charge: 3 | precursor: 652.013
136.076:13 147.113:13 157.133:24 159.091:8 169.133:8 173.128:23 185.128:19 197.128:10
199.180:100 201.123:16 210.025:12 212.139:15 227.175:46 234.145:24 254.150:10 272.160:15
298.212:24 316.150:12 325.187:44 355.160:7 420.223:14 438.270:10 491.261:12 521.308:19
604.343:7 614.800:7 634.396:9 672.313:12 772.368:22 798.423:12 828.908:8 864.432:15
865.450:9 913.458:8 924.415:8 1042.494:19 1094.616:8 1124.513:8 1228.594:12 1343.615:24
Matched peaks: 147.11 = y1; 157.13 = IA-CO internal; 159.09 = imm W; 173.13 = LS-CO internal; 185.13 = IA internal; 199.18 = a2; 201.12 = LS internal; 227.18 = b2; 234.15 = y2; 254.15 = ALS-H2O internal; 272.16 = ALS internal; 298.21 = b3; 316.15 = SID internal; 420.22 = y3; 491.26 = y4; 604.34 = y5; 614.80 = y10++; 672.31 = y11++; 772.37 = y13++; 798.42 = y6; 828.91 = y14++; 864.43 = y15++; 913.46 = y7; 1042.49 = y8; 1228.59 = y10; 1343.62 = y11
Candidates:
1. LIALSIDSVEDH[Carbamidomethyl]LAWSK (confidence 0.90)
Modifications: carbamidomethylation on H12; Share of listed intensity explained: 73%; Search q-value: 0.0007; From protein: Peroxiredoxin-6 (PRDX6, P30041); Protein's organism: Homo sapiens

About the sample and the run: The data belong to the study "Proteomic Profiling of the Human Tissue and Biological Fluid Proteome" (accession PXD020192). Sample organism: Homo sapiens. The sample: material: medulla oblongata; clinical group: normal. The proteins were cleaved with trypsin. Note that the data were acquired on Q Exactive HF with HCD fragmentation.